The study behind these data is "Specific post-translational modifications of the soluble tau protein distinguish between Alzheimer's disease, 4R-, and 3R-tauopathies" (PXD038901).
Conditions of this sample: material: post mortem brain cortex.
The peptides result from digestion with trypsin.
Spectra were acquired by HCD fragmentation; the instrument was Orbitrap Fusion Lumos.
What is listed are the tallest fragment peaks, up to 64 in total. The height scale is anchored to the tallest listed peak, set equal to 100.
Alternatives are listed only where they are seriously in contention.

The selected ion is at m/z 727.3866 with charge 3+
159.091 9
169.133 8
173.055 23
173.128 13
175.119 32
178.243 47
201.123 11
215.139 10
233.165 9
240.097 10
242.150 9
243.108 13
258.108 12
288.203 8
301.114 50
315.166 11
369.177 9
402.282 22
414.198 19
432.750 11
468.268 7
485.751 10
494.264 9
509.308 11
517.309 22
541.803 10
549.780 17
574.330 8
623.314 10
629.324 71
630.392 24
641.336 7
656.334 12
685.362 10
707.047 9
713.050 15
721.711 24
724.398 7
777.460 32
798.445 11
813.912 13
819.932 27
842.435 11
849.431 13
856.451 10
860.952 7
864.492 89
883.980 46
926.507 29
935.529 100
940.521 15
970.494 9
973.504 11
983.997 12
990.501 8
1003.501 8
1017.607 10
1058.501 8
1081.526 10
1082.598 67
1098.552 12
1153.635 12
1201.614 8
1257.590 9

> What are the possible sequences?
(+43.01)-EQIKSLNNQFASFIDKVR
How sure: 90%

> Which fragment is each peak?
173.055: b1, 173.128: int SL-CO, 175.119: y1, 201.123: int SL, 242.150: int QI, 243.108: int NQ, 301.114: b2, 315.166: b5++, 402.282: y3, 414.198: b3, 432.750: y7++, 468.268: y8++, 485.751: b8++, 517.309: y4, 541.803: y9++, 549.780: b9++, 623.314: b10++, 629.324: b5, 630.392: y5, 721.711: precursor-NH3+++, 724.398: b6-H2O, 777.460: y6, 819.932: y14++, 856.451: b7, 864.492: y7, 883.980: y15++, 935.529: y8, 940.521: y16++, 970.494: b8, 1081.526: b9-NH3, 1082.598: y9, 1098.552: b9